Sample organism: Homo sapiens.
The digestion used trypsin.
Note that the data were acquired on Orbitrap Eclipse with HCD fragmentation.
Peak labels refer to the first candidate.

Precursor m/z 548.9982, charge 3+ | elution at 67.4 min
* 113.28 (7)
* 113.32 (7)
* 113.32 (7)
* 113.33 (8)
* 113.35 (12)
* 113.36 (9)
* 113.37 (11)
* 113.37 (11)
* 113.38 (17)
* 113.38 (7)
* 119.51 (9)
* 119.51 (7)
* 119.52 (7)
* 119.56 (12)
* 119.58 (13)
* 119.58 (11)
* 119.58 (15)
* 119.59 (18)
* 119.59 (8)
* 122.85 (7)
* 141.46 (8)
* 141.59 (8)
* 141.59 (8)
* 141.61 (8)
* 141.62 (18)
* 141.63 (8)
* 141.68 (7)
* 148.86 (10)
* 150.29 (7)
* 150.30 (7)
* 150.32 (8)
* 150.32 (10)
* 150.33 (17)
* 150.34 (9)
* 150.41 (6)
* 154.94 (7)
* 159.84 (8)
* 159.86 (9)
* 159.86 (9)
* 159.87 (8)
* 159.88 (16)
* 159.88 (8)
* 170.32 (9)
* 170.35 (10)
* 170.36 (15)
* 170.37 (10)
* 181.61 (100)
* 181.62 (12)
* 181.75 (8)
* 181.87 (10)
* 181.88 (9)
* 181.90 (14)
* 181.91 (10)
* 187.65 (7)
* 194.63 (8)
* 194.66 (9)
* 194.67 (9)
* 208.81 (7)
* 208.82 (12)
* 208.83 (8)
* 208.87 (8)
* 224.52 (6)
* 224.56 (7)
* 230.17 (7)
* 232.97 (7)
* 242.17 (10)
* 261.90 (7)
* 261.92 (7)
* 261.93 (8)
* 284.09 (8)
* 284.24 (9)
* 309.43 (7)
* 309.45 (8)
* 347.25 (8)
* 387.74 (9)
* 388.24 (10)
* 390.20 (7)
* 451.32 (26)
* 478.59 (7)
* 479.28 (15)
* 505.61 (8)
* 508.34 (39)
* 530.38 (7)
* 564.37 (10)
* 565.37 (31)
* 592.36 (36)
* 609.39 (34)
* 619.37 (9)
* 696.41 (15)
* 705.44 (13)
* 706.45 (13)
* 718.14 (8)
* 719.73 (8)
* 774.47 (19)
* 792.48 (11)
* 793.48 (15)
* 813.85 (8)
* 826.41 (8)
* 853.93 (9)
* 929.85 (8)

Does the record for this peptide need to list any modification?
Yes. Mods: a TMTpro tag on the N-terminus and a TMTpro tag on K10.

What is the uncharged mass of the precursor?
In daltons, 1643.973, from (m/z − 1.00728) × 3.

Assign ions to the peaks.
451.32  y1+ +K[TMTpro]
508.34  y2+ +G
609.39  y3+ +T
479.28  b2+ +[TMTpro]-SS
592.36  b3+ +L
705.44  b4+ +L
792.48  b5+ +S
774.47  b5-H2O+
564.37  a3+

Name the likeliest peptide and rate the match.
{"[TMTpro]-SSLLSLMTGK[TMTpro]": 0.99}

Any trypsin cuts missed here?
The peptide contains none.